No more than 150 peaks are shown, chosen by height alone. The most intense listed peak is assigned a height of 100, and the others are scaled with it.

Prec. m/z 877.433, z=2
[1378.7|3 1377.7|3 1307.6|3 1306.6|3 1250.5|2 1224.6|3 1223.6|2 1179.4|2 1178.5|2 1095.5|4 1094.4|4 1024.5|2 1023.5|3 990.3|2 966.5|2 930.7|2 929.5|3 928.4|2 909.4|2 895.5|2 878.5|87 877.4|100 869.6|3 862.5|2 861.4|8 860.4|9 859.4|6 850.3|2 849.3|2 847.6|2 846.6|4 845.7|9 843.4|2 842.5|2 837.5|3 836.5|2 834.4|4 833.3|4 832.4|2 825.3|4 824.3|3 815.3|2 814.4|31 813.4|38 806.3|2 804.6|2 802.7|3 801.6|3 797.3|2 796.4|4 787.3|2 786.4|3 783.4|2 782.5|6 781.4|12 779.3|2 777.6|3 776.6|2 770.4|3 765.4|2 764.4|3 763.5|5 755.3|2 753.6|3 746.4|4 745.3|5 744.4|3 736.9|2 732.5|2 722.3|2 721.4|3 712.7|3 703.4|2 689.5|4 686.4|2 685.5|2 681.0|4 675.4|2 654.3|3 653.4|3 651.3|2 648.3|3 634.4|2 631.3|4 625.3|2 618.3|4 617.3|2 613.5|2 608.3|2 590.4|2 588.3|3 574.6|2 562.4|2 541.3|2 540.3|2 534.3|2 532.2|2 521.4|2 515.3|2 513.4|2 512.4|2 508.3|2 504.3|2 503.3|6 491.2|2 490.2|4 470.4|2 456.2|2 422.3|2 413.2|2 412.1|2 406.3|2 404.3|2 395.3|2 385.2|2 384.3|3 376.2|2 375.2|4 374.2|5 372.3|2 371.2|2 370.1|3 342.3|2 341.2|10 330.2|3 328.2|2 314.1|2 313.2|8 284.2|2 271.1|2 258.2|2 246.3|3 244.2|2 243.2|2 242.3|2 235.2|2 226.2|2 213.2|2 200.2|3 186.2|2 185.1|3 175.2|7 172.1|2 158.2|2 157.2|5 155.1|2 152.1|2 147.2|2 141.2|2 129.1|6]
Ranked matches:
#1 ALQAM[Oxidation]EANKYDEARK | firm
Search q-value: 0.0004
Protein: Beta-barrel assembly-enhancing protease (bepA, Q8XAD2)
Residues: 316-330
Measured neutral mass: 1752.851 Da
Fragment assignments: y1 +K 147.2, y3 +AR 374.2, y5 +DE 618.3, y6 +Y 781.4, y7 +K 909.4, y8 +N 1023.5, y9 +A 1094.4, y12^2 +AM[Oxidation]E 721.4, b2 +AL 185.1, b3 +Q 313.2, b4 +A 384.3, y1-18 129.1, y6-18 763.5, a2 157.2, y6 M+1 782.5, y8 M+1 1024.5

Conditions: Species of origin: Escherichia coli. Sample details: material: cell pellet; medium: Mueller-Hinton II broth; time: overnight culture. Enzyme: trypsin. Recorded with HCD fragmentation (instrument: Orbitrap Fusion Lumos). The fragment scans are low resolution (about ±0.5 m/z).